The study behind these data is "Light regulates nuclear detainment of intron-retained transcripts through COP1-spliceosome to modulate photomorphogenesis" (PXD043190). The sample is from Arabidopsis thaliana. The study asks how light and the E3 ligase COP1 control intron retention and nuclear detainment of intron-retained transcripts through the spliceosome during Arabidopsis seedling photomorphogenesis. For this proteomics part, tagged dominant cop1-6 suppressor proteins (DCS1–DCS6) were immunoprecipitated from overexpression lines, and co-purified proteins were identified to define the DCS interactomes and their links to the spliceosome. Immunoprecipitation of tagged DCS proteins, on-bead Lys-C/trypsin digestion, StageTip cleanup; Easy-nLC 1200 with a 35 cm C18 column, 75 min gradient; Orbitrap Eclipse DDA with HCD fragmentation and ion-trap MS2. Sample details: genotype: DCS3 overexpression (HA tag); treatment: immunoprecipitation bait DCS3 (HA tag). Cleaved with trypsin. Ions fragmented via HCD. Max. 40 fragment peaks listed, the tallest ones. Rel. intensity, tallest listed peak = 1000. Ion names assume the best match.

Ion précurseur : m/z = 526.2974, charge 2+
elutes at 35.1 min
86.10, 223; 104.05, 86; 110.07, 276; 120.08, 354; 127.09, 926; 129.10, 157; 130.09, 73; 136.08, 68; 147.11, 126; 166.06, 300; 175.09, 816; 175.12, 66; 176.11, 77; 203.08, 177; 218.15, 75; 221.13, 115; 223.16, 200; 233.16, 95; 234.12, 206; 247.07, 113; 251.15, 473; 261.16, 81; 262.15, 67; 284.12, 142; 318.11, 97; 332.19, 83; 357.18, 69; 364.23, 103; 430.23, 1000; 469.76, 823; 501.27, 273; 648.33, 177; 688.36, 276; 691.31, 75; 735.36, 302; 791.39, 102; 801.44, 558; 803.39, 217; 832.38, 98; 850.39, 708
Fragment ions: y1 at 147.11, y2 at 218.15, y3 at 332.19, y6 at 688.36, y7 at 801.44, y8^2+ at 469.76, b2 at 251.15, b3 at 364.23, y1-H2O at 129.10, y1-NH3 at 130.09, a2 at 223.16, int. LDQ at 357.18, Imm-L/I at 86.10, Imm-H at 110.07
Peptide matches:
- IHLDQLNAK	99%
Modified residues: none | Chemical formula: C46H78N14O14 | Monoisotopic mass: 1050.5822 Da | Share of listed intensity explained: 34% | Cleavages seen: 6 of 8 | Observed mass: 1050.580 Da
Likely co-fragmented peptide: AMDSFAPGEK (2+), giving b2 at 203.08, b3 at 318.11, y4 at 430.23, y5 at 501.27, y6 at 648.33, y7 at 735.36, y8 at 850.39